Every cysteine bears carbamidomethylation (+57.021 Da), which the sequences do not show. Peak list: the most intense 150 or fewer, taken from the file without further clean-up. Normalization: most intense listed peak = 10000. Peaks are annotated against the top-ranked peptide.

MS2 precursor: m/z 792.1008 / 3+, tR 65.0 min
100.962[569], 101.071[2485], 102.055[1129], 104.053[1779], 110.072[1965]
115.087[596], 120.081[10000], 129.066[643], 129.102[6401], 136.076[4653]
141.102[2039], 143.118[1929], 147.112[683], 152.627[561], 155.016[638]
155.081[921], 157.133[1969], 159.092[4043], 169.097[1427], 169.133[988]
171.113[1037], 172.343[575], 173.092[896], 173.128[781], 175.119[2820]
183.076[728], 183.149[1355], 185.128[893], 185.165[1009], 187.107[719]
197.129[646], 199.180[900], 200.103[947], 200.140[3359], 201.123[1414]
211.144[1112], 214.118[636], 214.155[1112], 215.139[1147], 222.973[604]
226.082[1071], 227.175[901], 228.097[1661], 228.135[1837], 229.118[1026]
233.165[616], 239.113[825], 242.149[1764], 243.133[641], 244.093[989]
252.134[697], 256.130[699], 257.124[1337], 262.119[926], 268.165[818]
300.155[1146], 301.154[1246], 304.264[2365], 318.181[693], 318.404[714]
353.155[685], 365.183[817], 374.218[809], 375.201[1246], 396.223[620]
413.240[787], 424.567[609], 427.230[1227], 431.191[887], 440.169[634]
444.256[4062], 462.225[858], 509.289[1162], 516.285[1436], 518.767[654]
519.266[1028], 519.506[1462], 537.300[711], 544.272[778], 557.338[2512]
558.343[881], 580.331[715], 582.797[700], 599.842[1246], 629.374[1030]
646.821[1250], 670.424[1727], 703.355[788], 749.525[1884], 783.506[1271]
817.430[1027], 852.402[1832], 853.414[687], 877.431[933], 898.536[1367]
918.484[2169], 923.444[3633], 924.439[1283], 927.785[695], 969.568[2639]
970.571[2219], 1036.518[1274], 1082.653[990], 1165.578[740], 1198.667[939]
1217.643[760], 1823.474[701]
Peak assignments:
- 175.119: y(1) +R
- 444.256: y(4) +PTA
- 557.338: y(5) +L
- 670.424: y(6) +L
- 783.506: y(7) +L
- 898.536: y(8) +D
- 969.568: y(9) +A
- 1082.653: y(10) +I
- 353.155: b(4)
- 852.402: b(9)
- 923.444: b(10) +A
- 462.225: b(10)²⁺
- 1036.518: b(11) +L
- 518.767: b(11)²⁺
- 582.797: b(12)²⁺ +Q
- 646.821: b(13)²⁺ +Q
- 703.355: b(14)²⁺ +I
- 427.230: y(4)-NH3
- 214.118: y(4)-NH3²⁺
- 256.130: internal-PAS
- 300.155: internal-IAD
- 413.240: internal-IADL
- 101.071: Q immonium
- 104.053: M immonium
- 110.072: H immonium
- 558.343: y(5) isotope
- 924.439: b(10) isotope
- 970.571: y(9) isotope
Match: SGAHPASLMALQQIADLLLPTAR, 99%
Modifications: none
Formula: C104H176N30O31S
Mass error: -1.4 ppm
Matched intensity: 30%
Bonds covered: 13 of 22
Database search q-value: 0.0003
Neutral mass: 2373.281 Da

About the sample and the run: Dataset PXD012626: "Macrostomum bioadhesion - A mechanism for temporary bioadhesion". The biological source of the sample is Macrostomum lignano. The sample: strain: DV1. Protease for the digest: trypsin. Mass spectrometer: Q Exactive. Fragmentation method: HCD.